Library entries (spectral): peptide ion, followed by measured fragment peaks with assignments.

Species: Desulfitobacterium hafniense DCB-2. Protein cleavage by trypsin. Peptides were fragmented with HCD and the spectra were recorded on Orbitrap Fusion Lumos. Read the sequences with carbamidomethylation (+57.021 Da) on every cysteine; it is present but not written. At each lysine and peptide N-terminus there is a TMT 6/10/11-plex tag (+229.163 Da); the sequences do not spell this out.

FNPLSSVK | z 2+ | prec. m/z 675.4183
173.151 <44>
176.161 <55>
178.250 <75>
178.256 <60>
186.154 <40>
188.161 <59>
230.172 <947> "cleaved tag"
315.262 <231>
343.257 <261>
349.246 <120> "a1"
367.200 <31>
376.278 <196> "y1"
377.241 <177> "b1"
429.305 <135>
457.300 <463>
458.285 <33>
463.290 <86> "a2"
475.347 <66> "y2"
491.285 <246> "b2"
500.342 <43>
512.343 <147>
540.338 <166>
540.373 <33>
562.380 <89> "y3"
588.338 <47> "b3"
594.385 <98>
604.336 <84>
611.412 <1000>
649.412 <135> "y4"
660.387 <36>
673.429 <54> "a4"
701.423 <79> "b4"
788.455 <52> "b5"
859.550 <206> "y6"
875.486 <57> "b6"
973.592 <61> "y7"
1120.663 <40>
1191.700 <85>
1192.698 <130>
1195.708 <61>
Match probability: 99%

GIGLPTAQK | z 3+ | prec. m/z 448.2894
155.083 <53>
171.114 <96> "IG internal"
181.099 <111> "PT-H2O internal"
199.109 <40> "PT internal"
230.172 <771> "cleaved tag"
244.159 <40> "y2-NH3++"
287.194 <122> "b1"
313.246 <52>
315.262 <103>
330.273 <40>
343.257 <336>
347.250 <43>
372.284 <136> "a2"
376.279 <484> "y1"
400.279 <168> "b2"
414.331 <53>
429.306 <52> "a3"
442.327 <278>
457.301 <1000> "b3"
473.296 <44>
487.312 <164> "y2-NH3"
499.348 <58>
504.339 <299> "y2"
525.364 <232>
542.391 <482> "a4"
543.375 <168>
570.313 <75>
570.386 <756> "b4"
575.376 <264> "y3"
582.386 <43>
587.340 <226>
600.397 <60>
608.402 <36>
616.428 <58>
626.413 <160>
644.423 <141>
676.424 <145> "y4"
686.409 <140>
700.425 <66>
750.477 <61> "b6-H2O"
Match probability: 99%

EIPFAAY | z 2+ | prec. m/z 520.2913
115.088 <20> "AA-CO internal"
119.050 <19>
120.082 <22> "imm(F)"
123.045 <21>
136.077 <281> "imm(Y)"
143.083 <16> "AA internal"
147.045 <22>
165.056 <221>
178.248 <14>
178.255 <46>
182.083 <455> "y1"
207.114 <39>
217.135 <26> "PF-CO internal"
222.656 <16>
230.172 <107> "cleaved tag"
245.130 <27> "PF internal"
253.120 <96> "y2"
285.181 <51>
316.168 <32> "PFA internal"
331.221 <98> "a1"
344.216 <38>
358.214 <11> "IPF internal"
359.216 <466> "b1"
376.279 <21>
444.306 <164> "a2"
454.290 <11> "b2-H2O"
463.290 <72>
472.301 <1000> "b2"
487.312 <18>
491.286 <25>
502.323 <13>
525.364 <34>
569.354 <138> "b3"
642.406 <12>
688.428 <233> "a4"
716.423 <632> "b4"
759.465 <114> "a5"
787.460 <238> "b5"
830.502 <15> "a6"
858.498 <26> "b6"
Match probability: 99%

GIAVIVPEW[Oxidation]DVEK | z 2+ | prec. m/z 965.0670
178.249 <47>
178.255 <84>
186.154 <34>
188.161 <34>
227.104 <63> "PE internal"
230.172 <574> "cleaved tag"
259.198 <40> "a1"
284.199 <42> "IAV internal"
287.194 <271> "b1"
300.100 <35>
372.284 <233> "a2"
376.279 <351> "y1"
400.279 <352> "b2"
429.180 <71> "PEW[Oxidation] internal"
443.322 <102> "a3"
471.317 <850> "b3"
505.322 <166> "y2"
542.391 <192> "a4"
544.208 <122> "PEW[Oxidation]D internal"
570.386 <1000> "b4"
604.391 <261> "y3"
643.277 <38> "PEW[Oxidation]DV internal"
655.476 <101> "a5"
682.487 <40>
683.471 <691> "b5"
719.420 <69> "y4"
745.436 <32>
754.545 <41> "a6"
782.539 <278> "b6"
844.503 <31>
903.484 <368> "y5-H2O"
911.495 <31>
921.494 <75> "y5"
943.511 <35>
1008.636 <39> "b8"
1050.537 <42> "y6"
1129.581 <48> "y7-H2O"
1147.591 <427> "y7"
1246.660 <66> "y8"
1359.743 <44> "y9"
Match probability: 90%